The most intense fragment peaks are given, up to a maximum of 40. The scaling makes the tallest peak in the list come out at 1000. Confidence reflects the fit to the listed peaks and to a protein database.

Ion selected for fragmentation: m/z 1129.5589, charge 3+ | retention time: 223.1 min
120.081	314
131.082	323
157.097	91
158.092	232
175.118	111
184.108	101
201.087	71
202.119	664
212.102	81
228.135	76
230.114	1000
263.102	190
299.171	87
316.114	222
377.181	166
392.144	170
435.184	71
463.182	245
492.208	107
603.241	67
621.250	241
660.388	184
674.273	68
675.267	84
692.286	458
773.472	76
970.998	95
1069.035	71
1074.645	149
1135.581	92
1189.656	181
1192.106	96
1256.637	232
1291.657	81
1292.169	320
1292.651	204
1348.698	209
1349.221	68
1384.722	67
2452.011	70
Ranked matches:
- [Carbamidomethyl]-TAFDEAIAELDTLNEESYKDSTLIMQLLR (prob. 0.40)
Ions assigned: immonium F (120.08), a1 (131.08), y1-NH3 (158.09), y1 (175.12), EA internal (201.09), a2 (202.12), b2-H2O (212.10), LN internal (228.14), b2 (230.11), FD internal (263.10), DEA internal (316.11), b3 (377.18), FDE internal (392.14), AFDE internal (463.18), b4 (492.21), b5-H2O (603.24), b5 (621.25), y5 (660.39), b6-H2O (674.27), b6 (692.29), y6 (773.47), y18-NH3²⁺ (1069.04), y9 (1074.65), y10 (1189.66), y22²⁺ (1291.66)

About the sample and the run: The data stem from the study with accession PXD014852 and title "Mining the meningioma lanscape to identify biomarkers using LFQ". Taxon: Homo sapiens. The sample: material: brain tumor tissue; clinical group: meningioma. Enzyme: trypsin. MS instrument: Q Exactive | fragmentation: HCD.